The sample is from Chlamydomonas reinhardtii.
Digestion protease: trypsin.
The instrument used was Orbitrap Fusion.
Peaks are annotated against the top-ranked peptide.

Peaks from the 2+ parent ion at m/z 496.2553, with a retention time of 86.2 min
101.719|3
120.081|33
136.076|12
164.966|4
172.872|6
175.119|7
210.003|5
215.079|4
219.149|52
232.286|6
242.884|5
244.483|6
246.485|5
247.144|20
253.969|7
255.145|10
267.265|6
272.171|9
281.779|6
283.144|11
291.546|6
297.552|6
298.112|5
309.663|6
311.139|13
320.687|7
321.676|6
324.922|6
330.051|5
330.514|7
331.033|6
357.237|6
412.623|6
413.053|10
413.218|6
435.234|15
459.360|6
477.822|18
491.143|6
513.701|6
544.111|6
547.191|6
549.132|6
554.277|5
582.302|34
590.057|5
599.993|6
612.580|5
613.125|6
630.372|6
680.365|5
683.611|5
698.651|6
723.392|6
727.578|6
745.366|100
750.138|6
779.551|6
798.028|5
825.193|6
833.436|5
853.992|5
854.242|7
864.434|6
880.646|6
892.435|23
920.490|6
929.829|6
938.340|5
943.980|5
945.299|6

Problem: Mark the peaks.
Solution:
y1	175.119
y2	272.171
y3	435.234
y4	582.302
y5	745.366
y6	892.435
b2	247.144
y2-NH3	255.145
y4-NH3++	283.144
a2	219.149
int FY	311.139
Imm-F	120.081
Imm-Y	136.076

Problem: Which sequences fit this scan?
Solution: VFYFYPR
Conf.: confident, 99%
Not ruled out: none